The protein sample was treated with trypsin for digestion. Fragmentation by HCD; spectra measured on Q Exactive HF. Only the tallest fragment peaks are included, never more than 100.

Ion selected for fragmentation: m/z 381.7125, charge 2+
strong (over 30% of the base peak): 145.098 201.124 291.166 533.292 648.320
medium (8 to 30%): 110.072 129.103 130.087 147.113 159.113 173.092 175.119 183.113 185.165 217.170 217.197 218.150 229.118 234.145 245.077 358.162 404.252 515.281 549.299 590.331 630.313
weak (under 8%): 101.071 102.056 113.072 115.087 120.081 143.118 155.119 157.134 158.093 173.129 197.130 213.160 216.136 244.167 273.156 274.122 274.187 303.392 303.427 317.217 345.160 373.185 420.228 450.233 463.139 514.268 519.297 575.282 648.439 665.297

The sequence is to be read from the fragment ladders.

Given a precursor m/z of 381.7125 and a charge of 2+, the neutral mass equals 761.410 Da.

Starting from water plus a proton (19.018), the y series reads from the C-terminus:
y1 147.113: +128.095 = K
y2 218.150: +71.037 = A
y3 317.217: +99.067 = V
y4 420.228: +103.011 = C
y5 519.297: +99.069 = V
y6 590.331: +71.034 = A
Delta mass, final y ion to intact peptide (MH+): 172.09 = tentatively A + T, order unknown

Combined: {172.09}AVCVAK. These steps give only the mass of each gap.

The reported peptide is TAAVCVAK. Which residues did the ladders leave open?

172.09: TA, 172.085 by calculation
The peptide's calculated mass is 761.411 Da.

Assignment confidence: near certain, 99%
Labelled peaks: 145.098 a2, 201.124 y2-NH3, 129.103 y1-H2O, 147.113 y1, 590.331 y6, 173.092 b2, 130.087 y1-NH3, 218.150 y2, 216.136 a3, 274.122 int AVC, 345.160 int AAVC, 420.228 y4, 519.297 y5, 317.217 y3